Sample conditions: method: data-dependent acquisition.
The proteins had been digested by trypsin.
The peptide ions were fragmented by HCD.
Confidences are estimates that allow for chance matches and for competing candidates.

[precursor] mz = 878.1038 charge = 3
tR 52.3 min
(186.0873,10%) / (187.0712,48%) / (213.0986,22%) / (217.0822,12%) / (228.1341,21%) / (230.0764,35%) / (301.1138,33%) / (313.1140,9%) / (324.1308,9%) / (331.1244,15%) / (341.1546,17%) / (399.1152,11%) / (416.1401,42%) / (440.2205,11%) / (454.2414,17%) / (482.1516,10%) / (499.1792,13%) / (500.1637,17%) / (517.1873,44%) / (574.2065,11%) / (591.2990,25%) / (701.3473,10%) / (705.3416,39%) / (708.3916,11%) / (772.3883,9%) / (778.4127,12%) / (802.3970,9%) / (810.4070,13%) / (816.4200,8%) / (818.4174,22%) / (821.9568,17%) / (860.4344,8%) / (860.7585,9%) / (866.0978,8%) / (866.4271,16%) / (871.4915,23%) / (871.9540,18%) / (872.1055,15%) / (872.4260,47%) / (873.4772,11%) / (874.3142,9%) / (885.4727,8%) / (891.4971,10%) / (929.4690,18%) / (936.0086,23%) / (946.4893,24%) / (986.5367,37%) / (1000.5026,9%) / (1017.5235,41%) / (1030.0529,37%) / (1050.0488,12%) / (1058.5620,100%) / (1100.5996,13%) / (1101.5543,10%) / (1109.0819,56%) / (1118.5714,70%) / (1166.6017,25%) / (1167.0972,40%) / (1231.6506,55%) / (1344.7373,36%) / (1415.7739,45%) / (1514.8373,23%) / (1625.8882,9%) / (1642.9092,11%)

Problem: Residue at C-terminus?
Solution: Histidine [H].

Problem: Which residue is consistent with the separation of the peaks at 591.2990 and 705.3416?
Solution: The step is 114.0426; asparagine (N) has residue mass 114.0429 and matches it.

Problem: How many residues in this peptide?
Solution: 25 residues in total.

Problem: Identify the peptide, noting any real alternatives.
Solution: DANDTGSTEVQVALLTAQINHLQGH (0.99)

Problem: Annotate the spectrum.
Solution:
- y20 2+, 1058.56
- y10, 1118.57
- y21 2+, 1109.08
- y11, 1231.65
- b2, 187.07
- prec-NH3 3+, 872.43
- y13, 1415.77
- b5, 517.19
- b4, 416.14
- y9, 1017.52
- y22 2+ isotope, 1167.10
- y6, 705.34
- y19 2+, 1030.05
- y18 2+, 986.54
- y12, 1344.74
- ND internal, 230.08
- b3, 301.11
- y22 2+, 1166.60
- y5, 591.30
- y8, 946.49
- y16 2+, 871.49
- y14, 1514.84
- y17 2+, 936.01
- y2, 213.10
- y7, 818.42
- VQ internal, 228.13
- y8-NH3, 929.47
- b5-NH3, 500.16
- y15 2+, 821.96
- y4, 454.24
- y3, 341.15
- prec-H2O 3+, 872.11
- NDT internal, 331.12
- b5-H2O, 499.18
- y20-NH3 2+, 1050.05
- DT internal, 217.08
- b6, 574.21
- y13 2+, 708.39
- b4-NH3, 399.12
- y15, 1642.91
- y10-NH3, 1101.55
- AN internal, 186.09
- y15-NH3, 1625.89
- y9-NH3, 1000.50
- b9-NH3, 874.31
- y3-NH3, 324.13
- NDT-H2O internal, 313.11

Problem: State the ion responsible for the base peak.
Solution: m/z 1058.5620 is labelled y20 2+, which refers to the last 20 residues (GSTEVQVALLTAQINHLQGH), charge 2+.

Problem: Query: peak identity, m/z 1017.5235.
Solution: The signal at m/z 1017.5235 corresponds to y9, namely the last 9 residues (AQINHLQGH), charge 1+.

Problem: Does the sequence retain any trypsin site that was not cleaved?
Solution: None.

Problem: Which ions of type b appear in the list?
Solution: b2, b3, b4, b5 and b6.